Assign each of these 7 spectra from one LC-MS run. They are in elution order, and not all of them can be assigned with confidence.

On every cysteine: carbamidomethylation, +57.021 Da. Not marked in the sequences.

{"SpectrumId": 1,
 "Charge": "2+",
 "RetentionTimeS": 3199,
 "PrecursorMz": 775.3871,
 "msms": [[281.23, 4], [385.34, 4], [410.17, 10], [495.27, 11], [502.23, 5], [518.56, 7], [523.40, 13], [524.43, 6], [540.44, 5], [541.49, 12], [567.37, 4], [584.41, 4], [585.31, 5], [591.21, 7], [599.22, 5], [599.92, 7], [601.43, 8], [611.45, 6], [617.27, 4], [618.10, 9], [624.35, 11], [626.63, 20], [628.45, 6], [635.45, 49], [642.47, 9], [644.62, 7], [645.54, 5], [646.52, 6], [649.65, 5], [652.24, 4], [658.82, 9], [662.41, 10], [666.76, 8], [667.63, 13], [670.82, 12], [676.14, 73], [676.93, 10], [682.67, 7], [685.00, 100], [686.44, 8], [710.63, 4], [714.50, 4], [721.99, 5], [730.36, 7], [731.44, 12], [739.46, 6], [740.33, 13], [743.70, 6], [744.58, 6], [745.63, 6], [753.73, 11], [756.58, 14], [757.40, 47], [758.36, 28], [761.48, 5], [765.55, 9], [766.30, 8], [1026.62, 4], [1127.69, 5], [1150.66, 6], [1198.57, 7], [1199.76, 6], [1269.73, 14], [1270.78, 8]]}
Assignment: NERPTGIGNSTAAVY (firm)
Bond coverage: 7 of 14; Source protein: Lipoprotein (MXAN_7000, Q1CWW0)
Identified fragments: 281.23: y2, 611.45: y6, 1150.66: y12, 1026.62: b10, 1127.69: b11, 1198.57: b12, 1269.73: b13, 635.45: b13++, 685.00: b14++, 676.14: b14-H2O++, 740.33: a7, 1199.76: b12 isotope, 1270.78: b13 isotope

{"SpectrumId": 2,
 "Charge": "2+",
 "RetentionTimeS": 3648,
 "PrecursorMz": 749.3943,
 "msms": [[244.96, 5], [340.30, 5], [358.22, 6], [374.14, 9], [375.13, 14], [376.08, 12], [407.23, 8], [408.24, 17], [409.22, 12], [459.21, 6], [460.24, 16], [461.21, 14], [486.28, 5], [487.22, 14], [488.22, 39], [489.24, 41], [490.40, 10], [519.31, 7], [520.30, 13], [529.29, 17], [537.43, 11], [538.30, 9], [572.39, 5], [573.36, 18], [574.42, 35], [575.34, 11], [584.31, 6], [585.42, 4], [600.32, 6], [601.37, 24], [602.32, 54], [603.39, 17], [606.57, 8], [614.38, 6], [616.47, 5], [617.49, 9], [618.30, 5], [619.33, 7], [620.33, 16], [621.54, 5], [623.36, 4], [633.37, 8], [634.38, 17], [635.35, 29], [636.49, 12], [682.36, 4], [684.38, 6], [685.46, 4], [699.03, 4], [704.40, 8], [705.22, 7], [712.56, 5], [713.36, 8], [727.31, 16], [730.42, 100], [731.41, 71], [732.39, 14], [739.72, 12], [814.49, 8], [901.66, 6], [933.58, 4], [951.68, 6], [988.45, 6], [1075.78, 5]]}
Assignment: FSTSSSSATLPTALK (tentative)
Identified fragments: 529.29: y5, 814.49: y8, 901.66: y9, 988.45: y10, 1075.78: y11, 684.38: b7, 727.31: a8

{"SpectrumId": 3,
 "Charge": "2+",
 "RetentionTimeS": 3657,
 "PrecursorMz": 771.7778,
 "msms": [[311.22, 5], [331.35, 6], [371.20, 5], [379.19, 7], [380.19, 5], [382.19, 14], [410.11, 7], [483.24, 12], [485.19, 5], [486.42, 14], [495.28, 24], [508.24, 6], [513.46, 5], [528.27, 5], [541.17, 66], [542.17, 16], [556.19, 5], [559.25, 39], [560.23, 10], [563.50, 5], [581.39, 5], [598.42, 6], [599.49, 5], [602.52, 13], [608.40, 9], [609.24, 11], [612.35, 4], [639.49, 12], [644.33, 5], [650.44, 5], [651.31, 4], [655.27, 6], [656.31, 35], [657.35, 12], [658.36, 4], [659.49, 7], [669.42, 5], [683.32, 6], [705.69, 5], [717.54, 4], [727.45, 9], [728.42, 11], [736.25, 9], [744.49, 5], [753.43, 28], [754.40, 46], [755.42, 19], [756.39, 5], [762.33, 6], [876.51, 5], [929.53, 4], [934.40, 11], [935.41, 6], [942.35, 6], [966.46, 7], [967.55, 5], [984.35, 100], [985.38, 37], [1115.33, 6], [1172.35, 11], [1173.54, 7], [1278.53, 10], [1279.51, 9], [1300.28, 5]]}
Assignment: GGGAGAGMPDYGGDDMD (firm)
Bond coverage: 7 of 16; Source protein: Chaperonin GroEL 1 (groEL1, Q1D3Y5)
Identified fragments: 495.28: y4, 609.24: y6, 984.35: y9, 1115.33: y10, 1172.35: y11, 371.20: b6, 559.25: b8, 656.31: b9, 934.40: b11, 1278.53: b15, 410.11: b7-H2O, 541.17: b8-H2O, 753.43: b10-H2O, 542.17: b8-H2O isotope, 560.23: b8 isotope, 657.35: b9 isotope, 935.41: b11 isotope, 985.38: y9 isotope, 1173.54: y11 isotope, 1279.51: b15 isotope

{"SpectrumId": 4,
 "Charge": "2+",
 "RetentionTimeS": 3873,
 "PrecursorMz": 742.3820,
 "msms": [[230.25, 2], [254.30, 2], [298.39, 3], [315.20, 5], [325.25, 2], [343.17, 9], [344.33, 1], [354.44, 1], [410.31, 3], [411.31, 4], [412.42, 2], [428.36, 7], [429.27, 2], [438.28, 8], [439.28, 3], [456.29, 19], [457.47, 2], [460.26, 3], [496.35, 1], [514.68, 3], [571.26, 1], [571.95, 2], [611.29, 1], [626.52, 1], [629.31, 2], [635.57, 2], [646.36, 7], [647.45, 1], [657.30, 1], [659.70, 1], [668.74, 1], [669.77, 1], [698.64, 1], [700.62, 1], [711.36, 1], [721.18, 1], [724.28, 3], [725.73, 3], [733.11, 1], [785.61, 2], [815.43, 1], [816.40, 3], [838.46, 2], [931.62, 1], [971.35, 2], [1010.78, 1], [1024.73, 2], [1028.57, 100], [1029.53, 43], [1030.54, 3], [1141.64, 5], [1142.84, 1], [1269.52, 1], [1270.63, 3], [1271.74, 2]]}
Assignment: LTGAIPDAVGEGPMR (firm)
Bond coverage: 5 of 14; Source protein: Glutathione peroxidase (MXAN_7090, Q1CWM0)
Identified fragments: 460.26: y4, 646.36: y6, 816.40: y8, 1028.57: y10, 514.68: y10++, 1141.64: y11, 343.17: b4, 456.29: b5, 629.31: y6-NH3, 325.25: b4-H2O, 438.28: b5-H2O, 315.20: a4, 428.36: a5, 457.47: b5 isotope, 647.45: y6 isotope, 1029.53: y10 isotope, 1142.84: y11 isotope

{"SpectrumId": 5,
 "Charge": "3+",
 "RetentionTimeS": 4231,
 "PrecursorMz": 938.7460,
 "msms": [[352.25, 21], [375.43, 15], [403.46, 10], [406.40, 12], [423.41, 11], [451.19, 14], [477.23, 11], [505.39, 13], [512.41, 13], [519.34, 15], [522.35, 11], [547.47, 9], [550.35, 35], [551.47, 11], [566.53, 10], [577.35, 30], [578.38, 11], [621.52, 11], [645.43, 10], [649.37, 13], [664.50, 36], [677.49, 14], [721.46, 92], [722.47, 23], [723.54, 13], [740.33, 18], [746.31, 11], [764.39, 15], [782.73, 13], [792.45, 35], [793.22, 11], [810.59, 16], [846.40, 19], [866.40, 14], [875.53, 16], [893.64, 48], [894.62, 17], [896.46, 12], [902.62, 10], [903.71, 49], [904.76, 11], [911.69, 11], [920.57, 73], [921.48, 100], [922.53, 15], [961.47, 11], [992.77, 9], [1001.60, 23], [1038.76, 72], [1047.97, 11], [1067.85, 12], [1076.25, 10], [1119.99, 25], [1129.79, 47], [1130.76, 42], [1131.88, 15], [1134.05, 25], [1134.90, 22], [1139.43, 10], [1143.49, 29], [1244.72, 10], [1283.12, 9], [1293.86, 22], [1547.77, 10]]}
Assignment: LTITTPDAACDDGDTCDVTAGSPTFGR (good)
Bond coverage: 7 of 26; Source protein: Lipoprotein (MXAN_7039, Q1CWS1)
Identified fragments: 577.35: y5, 664.50: y6, 721.46: y7, 792.45: y8, 893.64: y9, 1001.60: y19++, 1547.77: b15, 961.47: b18++, 1076.25: b21++, 875.53: y9-H2O, 1134.05: y22-H2O++, 512.41: b5-H2O, 1038.76: b20-H2O++, 1283.12: b25-H2O++, 578.38: y5 isotope, 722.47: y7 isotope, 894.62: y9 isotope

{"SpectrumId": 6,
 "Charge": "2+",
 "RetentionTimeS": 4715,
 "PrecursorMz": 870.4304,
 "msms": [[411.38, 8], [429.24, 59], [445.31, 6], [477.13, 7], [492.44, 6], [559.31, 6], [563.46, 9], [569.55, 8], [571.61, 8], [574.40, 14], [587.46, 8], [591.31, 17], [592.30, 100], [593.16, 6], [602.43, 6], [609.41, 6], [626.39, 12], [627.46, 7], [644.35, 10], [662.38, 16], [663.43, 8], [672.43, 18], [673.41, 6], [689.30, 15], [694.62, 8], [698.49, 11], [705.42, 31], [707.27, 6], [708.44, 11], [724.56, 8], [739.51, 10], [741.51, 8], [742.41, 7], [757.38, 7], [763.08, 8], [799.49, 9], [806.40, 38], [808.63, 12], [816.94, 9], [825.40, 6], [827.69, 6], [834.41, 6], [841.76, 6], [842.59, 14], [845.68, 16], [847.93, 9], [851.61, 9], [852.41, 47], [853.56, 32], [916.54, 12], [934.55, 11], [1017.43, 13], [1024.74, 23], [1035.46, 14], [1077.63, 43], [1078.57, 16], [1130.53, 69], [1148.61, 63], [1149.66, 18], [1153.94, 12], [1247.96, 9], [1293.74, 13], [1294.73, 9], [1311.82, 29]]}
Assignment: GLTDAEEFATIYPGGAK (tentative); else GLTDAEEFATLYPGGAK (tentative)
These differ only by I and L, which have the same mass.
Identified fragments, assuming the first: 429.24: y5, 592.30: y6, 705.42: y7, 806.40: y8, 587.46: b6, 934.55: b9, 1035.46: b10, 1148.61: b11, 411.38: y5-H2O, 574.40: y6-H2O, 1017.43: b10-H2O, 1130.53: b11-H2O, 559.31: a6, 593.16: y6 isotope, 1149.66: b11 isotope

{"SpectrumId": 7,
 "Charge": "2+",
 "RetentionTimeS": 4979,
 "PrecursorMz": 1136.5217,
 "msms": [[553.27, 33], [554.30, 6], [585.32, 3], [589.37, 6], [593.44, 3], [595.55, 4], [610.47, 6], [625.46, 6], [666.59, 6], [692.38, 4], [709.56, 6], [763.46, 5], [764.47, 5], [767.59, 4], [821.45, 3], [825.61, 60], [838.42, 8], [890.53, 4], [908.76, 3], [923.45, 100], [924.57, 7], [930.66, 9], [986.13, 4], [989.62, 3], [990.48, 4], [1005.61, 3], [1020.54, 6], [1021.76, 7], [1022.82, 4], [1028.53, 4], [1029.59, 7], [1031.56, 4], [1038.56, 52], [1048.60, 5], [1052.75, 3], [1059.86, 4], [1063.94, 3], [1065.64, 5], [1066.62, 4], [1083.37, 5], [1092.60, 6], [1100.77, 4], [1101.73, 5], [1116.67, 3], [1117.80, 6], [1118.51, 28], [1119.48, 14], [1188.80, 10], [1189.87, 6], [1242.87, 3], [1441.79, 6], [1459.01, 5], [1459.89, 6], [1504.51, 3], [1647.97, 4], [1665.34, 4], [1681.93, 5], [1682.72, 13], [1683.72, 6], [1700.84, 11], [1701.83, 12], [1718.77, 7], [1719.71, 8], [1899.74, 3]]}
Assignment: TGYTSDGMGNVEEYTIPAPLR as its M+1 isotope (good)
Bond coverage: 8 of 20; Source protein: Amidohydrolase-related domain-containing protein (MXAN_5572, Q1D0W2)
Identified fragments: 553.27: y5, 666.59: y6, 767.59: y7, 930.66: y8, 1059.86: y9, 1188.80: y10, 1459.01: y13, 625.46: b6, 1083.37: b11, 1504.51: b14, 1718.77: b16, 1441.79: y13-NH3, 1065.64: b11-H2O, 1700.84: b16-H2O, 554.30: y5 isotope, 1189.87: y10 isotope, 1459.89: y13 isotope, 1719.71: b16 isotope

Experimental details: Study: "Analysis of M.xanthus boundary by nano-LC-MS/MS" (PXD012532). organism=Myxococcus xanthus DK 1622. Proteomics of Myxococcus xanthus colony boundaries formed between wild-type DK1622 and the incompatible immunity mutant ΔMXAN_0049 on agar plates. Cells from the boundary zone are compared with cells from non-boundary interaction zones (DK1622 against DK1622 and ΔMXAN_0049 against ΔMXAN_0049), with three biological replicates each. Colony cells at interaction zone scraped from CTT agar, sonicated in PBS, reduced/alkylated, filter desalted, trypsin in-solution digest, ZipTip C18; nano-LC C18 (Reprosil) 120 min gradient, LTQ Orbitrap Velos Pro, DDA top10 CID. Sample conditions: strain: DK1622; material: colony cells from interaction zone; medium: CTT agar (1.5%); pairing: wild type with wild type (non-boundary); genotype: wild type. Proteolytic enzyme: trypsin. Fragment spectra were generated by CID and measured on LTQ Orbitrap Velos. The fragment scans are low resolution (about ±0.5 m/z).